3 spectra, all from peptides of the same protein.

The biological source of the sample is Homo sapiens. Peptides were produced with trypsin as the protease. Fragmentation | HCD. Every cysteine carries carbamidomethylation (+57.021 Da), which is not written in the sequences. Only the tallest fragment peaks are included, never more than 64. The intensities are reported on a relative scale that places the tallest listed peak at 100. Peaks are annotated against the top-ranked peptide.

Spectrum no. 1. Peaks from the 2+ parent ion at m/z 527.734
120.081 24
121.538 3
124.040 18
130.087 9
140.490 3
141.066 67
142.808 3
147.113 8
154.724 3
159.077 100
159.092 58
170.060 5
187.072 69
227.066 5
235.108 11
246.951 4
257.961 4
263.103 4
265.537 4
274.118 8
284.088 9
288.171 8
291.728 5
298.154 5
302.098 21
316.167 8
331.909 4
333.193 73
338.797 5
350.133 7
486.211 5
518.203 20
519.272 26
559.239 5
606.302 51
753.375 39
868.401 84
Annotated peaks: 159.08 [a_2], 868.40 [y_6], 333.19 [y_2], 187.07 [b_2], 159.09 [W immonium], 606.30 [y_4], 753.38 [y_5], 519.27 [y_3], 120.08 [F immonium], 302.10 [b_3], 235.11 [int. FS], 284.09 [b_3-H2O], 130.09 [y_1-NH3], 316.17 [y_2-NH3], 147.11 [y_1], 274.12 [int. SW], 350.13 [int. N[Deamidated]FS], 263.10 [int. N[Deamidated]F]
Peptide call: GEN[Deamidated]FSWWK (high, 99%)

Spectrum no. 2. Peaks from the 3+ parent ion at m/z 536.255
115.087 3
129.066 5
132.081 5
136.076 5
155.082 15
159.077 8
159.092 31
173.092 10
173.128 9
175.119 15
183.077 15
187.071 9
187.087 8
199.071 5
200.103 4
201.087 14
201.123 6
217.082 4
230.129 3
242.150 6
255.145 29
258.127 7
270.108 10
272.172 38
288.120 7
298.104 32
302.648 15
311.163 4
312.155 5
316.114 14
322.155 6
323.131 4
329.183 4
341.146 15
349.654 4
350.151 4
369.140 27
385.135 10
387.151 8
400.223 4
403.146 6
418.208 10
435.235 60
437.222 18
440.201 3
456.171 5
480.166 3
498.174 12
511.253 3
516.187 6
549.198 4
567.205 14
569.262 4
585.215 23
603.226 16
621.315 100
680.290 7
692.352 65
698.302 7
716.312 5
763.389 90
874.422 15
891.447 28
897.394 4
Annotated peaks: 621.32 [y_4], 763.39 [y_6], 692.35 [y_5], 435.24 [y_3], 272.17 [y_2], 298.10 [b_3-H2O], 159.09 [W immonium], 255.15 [y_2-NH3], 891.45 [y_7], 369.14 [b_4-H2O], 585.22 [b_6-H2O], 603.23 [b_6], 302.65 [y_4-NH3^2], 175.12 [y_1], 874.42 [y_7-NH3], 183.08 [b_2-H2O], 316.11 [b_3], 201.09 [b_2], 418.21 [y_3-NH3], 173.09 [a_2], 187.07 [int. AD], 173.13 [int. SL-CO], 159.08 [int. AD-CO], 387.15 [b_4], 288.12 [a_3], 698.30 [b_7-H2O], 242.15 [int. LQ], 201.12 [int. SL], 322.16 [int. WY-CO], 403.15 [int. DAES], 716.31 [b_7], 199.07 [int. ES-H2O], 136.08 [Y immonium], 897.39 [b_9-H2O], 311.16 [y_4^2], 350.15 [int. WY], 217.08 [int. ES], 200.10 [int. QA], 329.18 [int. SLQ]
Peptide call: EADAESLQAAWYPR (high, 99%)

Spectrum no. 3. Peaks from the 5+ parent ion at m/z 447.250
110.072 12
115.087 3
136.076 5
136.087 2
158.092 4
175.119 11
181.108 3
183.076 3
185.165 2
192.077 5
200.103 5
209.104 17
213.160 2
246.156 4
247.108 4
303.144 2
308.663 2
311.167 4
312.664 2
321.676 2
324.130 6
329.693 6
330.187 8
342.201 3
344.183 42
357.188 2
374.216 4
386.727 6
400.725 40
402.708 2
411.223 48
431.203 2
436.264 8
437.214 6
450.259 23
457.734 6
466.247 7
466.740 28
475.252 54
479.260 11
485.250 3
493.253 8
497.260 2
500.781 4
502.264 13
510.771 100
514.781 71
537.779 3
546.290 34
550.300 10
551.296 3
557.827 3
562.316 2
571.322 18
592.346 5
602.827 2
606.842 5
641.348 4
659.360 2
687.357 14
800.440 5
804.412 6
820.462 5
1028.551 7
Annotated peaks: 510.77 [y_8^2], 514.78 [b_9^2], 475.25 [y_7^2], 411.22 [y_6^2], 344.18 [b_6^2], 400.73 [b_7^2], 546.29 [y_9^2], 466.74 [y_7-NH3^2], 450.26 [b_8^2], 571.32 [b_10^2], 209.10 [b_2], 687.36 [b_6], 110.07 [H immonium], 175.12 [y_1], 479.26 [int. HDIL], 550.30 [b_5], 1028.55 [b_9], 804.41 [y_6-NH3], 324.13 [b_3], 437.21 [b_4], 329.69 [y_5^2], 136.08 [Y immonium], 800.44 [b_7], 606.84 [b_11^2], 200.10 [int. AQ], 641.35 [y_5-NH3], 246.16 [y_2], 158.09 [y_1-NH3], 374.22 [y_3], 537.78 [y_9-NH3^2], 485.25 [y_4-NH3], 342.20 [int. DIL], 181.11 [a_2], 602.83 [y_10^2], 185.17 [int. LV-CO], 357.19 [y_3-NH3], 402.71 [y_6-NH3^2], 213.16 [int. LV], 562.32 [b_10-H2O^2], 659.36 [a_6]
Peptide call: AHDILHLVELAAQYRQQAR (fairly high, 90%)

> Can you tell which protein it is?
8-oxo-dGDP phosphatase NUDT18 (NUDT18, Q6ZVK8).

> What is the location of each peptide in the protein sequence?
EADAESLQAAWYPR (134-147), AHDILHLVELAAQYRQQAR (156-174), GENFSWWK (292-299).

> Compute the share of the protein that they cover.
13% coverage, from 41 of 323 residues.